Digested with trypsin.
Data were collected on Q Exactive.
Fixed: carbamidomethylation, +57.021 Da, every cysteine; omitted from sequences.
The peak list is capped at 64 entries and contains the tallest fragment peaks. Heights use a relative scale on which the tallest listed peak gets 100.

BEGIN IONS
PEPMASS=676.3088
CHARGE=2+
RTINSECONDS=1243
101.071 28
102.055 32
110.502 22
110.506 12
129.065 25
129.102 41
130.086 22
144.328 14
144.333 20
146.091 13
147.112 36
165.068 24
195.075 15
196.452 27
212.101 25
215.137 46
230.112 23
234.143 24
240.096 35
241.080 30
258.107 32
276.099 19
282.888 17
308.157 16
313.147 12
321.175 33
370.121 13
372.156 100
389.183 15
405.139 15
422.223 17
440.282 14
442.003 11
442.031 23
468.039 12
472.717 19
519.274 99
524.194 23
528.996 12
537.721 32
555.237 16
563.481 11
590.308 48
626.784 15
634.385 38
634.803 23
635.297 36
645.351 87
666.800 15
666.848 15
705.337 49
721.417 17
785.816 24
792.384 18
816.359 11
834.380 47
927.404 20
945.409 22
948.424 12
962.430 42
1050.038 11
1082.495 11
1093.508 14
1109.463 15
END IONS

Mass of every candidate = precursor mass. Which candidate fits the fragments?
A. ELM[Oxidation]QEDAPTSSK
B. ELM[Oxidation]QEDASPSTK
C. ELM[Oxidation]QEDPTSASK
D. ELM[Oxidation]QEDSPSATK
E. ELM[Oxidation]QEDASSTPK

Option A: ELM[Oxidation]QEDAPTSSK.

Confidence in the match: 99%
Annotated peaks: imm. Q (101.071), a1 (102.055), y1-H2O (129.102), y1-NH3 (130.086), y1 (147.112), a2 (215.137), internal QE-CO (230.112), y2 (234.143), internal QE-H2O (240.096), internal QE (258.107), internal M[Oxidation]Q (276.099), y3 (321.175), b3-H2O (372.156), internal LM[Oxidation]Q (389.183), internal M[Oxidation]QE (405.139), y4 (422.223), y9-H2O++ (472.717), y5 (519.274), y10++ (555.237), y6 (590.308), y7 (705.337), y8-H2O (816.359), y8 (834.380), y9-NH3 (945.409), y9 (962.430), y10 (1109.463)